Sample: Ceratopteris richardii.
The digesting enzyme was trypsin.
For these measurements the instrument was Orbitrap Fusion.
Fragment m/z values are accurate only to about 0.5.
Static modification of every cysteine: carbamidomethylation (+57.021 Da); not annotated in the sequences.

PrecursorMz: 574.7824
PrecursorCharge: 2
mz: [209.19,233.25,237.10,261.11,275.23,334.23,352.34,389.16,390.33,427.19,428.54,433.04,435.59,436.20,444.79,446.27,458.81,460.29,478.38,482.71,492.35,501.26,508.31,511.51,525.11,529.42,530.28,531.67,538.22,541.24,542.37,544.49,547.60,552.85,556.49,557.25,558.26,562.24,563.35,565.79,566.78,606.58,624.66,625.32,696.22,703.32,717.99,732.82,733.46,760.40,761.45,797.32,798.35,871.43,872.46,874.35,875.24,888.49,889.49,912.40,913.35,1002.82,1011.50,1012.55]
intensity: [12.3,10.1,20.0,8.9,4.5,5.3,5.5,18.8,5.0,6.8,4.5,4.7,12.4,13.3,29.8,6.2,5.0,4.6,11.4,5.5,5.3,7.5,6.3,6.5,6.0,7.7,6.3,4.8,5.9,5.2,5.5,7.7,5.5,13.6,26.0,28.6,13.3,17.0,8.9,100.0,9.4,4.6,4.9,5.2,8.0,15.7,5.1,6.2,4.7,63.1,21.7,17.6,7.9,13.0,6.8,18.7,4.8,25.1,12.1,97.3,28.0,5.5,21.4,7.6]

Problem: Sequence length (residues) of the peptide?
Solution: Residues: 10.

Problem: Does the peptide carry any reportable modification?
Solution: Modifications to report: none.

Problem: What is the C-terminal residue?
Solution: K, that is, lysine.

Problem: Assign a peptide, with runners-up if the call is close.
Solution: FLQGPDTDQK
Conf.: 99%

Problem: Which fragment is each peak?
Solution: 233.25 is a2, 261.11 is b2, 275.23 is y2, 352.34 is y6 2+, 389.16 is b3, 444.79 is y8 2+, 446.27 is b4, 501.26 is y9 2+, 565.79 is precursor-H2O 2+, 703.32 is y6, 760.40 is y7, 761.45 is y7 iso1, 871.43 is y8-NH3, 872.46 is y8-NH3 iso1, 874.35 is b8, 875.24 is b8 iso1, 888.49 is y8, 889.49 is y8 iso1

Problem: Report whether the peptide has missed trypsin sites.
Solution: Missed sites: 0.